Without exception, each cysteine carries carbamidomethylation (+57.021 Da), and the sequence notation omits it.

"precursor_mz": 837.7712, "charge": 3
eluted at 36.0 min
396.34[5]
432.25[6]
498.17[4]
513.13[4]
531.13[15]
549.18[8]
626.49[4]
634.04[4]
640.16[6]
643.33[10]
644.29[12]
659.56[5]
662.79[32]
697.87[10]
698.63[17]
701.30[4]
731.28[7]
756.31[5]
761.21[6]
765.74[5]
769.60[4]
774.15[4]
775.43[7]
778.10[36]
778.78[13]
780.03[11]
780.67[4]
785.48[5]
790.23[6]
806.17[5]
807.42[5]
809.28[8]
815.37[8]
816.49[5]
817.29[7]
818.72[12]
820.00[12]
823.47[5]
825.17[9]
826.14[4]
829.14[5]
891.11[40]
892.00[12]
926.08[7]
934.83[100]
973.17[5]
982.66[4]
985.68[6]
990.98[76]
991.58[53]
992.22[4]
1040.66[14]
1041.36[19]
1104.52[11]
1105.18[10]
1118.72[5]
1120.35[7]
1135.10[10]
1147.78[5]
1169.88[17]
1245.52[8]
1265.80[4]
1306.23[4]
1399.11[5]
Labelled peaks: 643.33 y5, 756.31 y6, 662.79 y11^2, 697.87 y12^2, 778.10 y13^2, 891.11 y15^2, 990.98 y17^2, 1104.52 y19^2, 531.13 b5, 644.29 b6, 731.28 b7, 934.83 y16^2 or b17^2, 1040.66 y18^2 or b19^2
Best hit: SSEQVLSIICAPENLNIPNEKR
Posterior probability: 0.99
Alternatives: none found
Modified residues: only the fixed ones | Chemical formula: C106H179N31O37S | Monoisotopic mass: 2510.2799 Da | Mass error: +4.7 ppm | Protein match: Amidinotransferase (Tb04.2L9.440, Q581V1) | Position in protein: 179-200 | Taxon: Trypanosoma brucei | Observed mass: 2510.292 Da | Residues whose order the peaks leave open: S1-E3, Q4-V5, P12-N16, P18-R22

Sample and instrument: The sample derives from Trypanosoma brucei. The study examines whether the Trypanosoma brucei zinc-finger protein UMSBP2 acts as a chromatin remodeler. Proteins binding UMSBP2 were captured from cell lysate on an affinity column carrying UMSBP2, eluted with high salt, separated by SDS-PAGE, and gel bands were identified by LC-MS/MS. Sample conditions: material: cell lysate; treatment: affinity pull-down with TbUMSBP2 bait; extract: high-salt eluate, SDS-PAGE gel band, tryptic digest. Digested with trypsin. Fragmentation was carried out by CID, with LTQ Orbitrap as the instrument. Fragment masses are of low resolution, good to about 0.5 m/z.